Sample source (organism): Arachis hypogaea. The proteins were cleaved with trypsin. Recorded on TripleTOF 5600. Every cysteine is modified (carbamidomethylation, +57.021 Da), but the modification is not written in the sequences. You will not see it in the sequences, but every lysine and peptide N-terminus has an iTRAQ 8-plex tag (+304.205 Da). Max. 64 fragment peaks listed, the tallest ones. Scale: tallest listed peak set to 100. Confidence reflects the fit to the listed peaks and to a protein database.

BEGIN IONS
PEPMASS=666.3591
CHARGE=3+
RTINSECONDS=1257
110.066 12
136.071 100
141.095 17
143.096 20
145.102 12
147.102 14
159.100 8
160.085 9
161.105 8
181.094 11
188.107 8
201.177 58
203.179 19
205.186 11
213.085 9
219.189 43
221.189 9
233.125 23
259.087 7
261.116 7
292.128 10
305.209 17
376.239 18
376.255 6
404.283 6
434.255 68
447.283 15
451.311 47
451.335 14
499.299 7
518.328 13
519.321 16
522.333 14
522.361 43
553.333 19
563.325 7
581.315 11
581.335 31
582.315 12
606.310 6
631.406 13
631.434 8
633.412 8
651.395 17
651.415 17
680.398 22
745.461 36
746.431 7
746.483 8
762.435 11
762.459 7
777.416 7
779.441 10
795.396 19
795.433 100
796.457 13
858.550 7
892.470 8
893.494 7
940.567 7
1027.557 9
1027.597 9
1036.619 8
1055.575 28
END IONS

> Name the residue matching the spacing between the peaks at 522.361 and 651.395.
Subtraction gives 129.034, which matches the residue mass of glutamate (E) (129.043).

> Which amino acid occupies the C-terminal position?
K, that is, lysine.

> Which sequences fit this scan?
EFVDPYYQEAK
Probability: 99%

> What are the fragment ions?
whole tag 305.209, b1 434.255, y1 451.311, y2 522.361, a2 553.333, b2 581.315, y3 651.395, b3 680.398, y4-17 762.435, b4-18 777.416, y4 779.441, b4 795.433, b5 892.470

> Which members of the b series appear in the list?
b1, b2, b3, b4 and b5.

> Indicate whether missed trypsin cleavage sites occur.
Missed sites: 0.

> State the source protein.
Uncharacterized protein (Ahy_A10g048048, A0A445B455), residues 323 to 333; number of other genes with the same peptide: 1.

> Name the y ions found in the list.
y1, y2, y3 and y4.